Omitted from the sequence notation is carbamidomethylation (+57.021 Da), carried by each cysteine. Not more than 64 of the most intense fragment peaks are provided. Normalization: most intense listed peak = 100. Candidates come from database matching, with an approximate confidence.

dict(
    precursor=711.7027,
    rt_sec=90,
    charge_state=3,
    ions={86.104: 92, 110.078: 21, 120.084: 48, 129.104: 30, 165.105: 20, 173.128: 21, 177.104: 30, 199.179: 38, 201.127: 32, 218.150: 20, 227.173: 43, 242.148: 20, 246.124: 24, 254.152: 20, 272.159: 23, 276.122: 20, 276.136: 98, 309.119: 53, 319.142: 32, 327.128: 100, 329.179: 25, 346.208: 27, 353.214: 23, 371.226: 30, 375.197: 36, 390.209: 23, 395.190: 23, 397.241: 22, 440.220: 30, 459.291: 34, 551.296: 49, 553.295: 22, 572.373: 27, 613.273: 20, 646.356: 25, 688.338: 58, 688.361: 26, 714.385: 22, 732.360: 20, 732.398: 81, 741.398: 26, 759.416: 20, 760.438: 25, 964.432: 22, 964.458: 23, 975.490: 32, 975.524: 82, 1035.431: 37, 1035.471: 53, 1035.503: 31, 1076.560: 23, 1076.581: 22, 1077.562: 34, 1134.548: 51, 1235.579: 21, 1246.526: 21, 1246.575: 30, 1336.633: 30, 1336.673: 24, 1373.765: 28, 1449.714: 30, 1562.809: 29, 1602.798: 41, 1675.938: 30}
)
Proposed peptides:
- ESQIILLTTVAFEHQFEK (probable)
Mods: none
Elemental formula: C98H153N23O30
Calculated monoisotopic mass: 2132.1154 Da
Share of listed intensity explained: 20%
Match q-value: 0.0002
From protein: Flagellar motor switch protein FliN (fliY, A0A438XP85)
Species: Helicobacter pylori
Neutral mass: 2132.086 Da
Residues whose order the peaks leave open: E1-I4, F12-E13, H14-K18
What each peak is:
| m/z | ion |
|---|---|
| 688.338 | y5 |
| 964.458 | y7 |
| 1035.503 | y8 |
| 1134.548 | y9 |
| 1336.673 | y11 |
| 1449.714 | y12 |
| 1562.809 | y13 |
| 1675.938 | y14 |
| 327.128 | b3-H2O |
| 440.220 | b4-H2O |
| 553.295 | b5-H2O |
Likely also present: FQVISALPSLTGSVCLLQAK, charge 3, m/z 711.39; its peaks: y2 218.150, b2 276.136, y3 346.208, y4 459.291, y5 572.373, b6 646.356, y9 975.524, y10 1076.581

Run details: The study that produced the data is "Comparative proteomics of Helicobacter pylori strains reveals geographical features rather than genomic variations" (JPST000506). The sample: organism: Helicobacter pylori. Proteins were digested with trypsin.